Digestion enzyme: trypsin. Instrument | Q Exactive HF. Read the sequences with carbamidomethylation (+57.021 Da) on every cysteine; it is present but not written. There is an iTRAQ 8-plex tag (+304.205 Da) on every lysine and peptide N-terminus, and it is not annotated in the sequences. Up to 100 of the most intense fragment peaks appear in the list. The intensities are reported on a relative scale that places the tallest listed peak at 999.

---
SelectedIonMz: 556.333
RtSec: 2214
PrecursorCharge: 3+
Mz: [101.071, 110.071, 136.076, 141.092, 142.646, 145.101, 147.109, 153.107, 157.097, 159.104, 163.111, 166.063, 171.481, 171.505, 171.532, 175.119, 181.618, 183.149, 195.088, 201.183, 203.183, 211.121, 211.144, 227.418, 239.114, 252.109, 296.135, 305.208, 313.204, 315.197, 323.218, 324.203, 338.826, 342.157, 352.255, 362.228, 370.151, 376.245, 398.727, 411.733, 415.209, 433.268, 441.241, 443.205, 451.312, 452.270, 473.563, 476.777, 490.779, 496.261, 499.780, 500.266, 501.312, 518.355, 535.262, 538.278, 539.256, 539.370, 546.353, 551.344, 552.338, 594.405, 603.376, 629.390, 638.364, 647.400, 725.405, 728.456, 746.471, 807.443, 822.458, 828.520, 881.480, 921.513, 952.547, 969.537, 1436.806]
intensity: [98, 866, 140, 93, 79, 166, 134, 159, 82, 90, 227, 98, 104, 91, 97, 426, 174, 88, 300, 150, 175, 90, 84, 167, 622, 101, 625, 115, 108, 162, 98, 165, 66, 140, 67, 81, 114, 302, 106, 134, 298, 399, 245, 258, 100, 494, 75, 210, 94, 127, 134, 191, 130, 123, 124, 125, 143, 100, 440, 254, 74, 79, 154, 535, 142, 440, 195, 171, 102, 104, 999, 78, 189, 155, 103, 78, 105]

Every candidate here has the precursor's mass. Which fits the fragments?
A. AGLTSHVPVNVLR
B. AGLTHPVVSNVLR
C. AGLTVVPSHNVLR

Final answer: C, AGLTVVPSHNVLR.

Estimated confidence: very high, 99%
Annotated peaks: 110.071 imm H; 175.119 y1; 252.109 internal HN; 376.245 b1; 411.733 y7²⁺; 433.268 b2; 452.270 y8-H2O²⁺; 501.312 y4; 518.355 a3; 535.262 internal PSHNV; 546.353 b3; 629.390 b4-H2O; 638.364 y5; 647.400 b4; 725.405 y6; 728.456 b5-H2O; 746.471 b5; 822.458 y7; 921.513 y8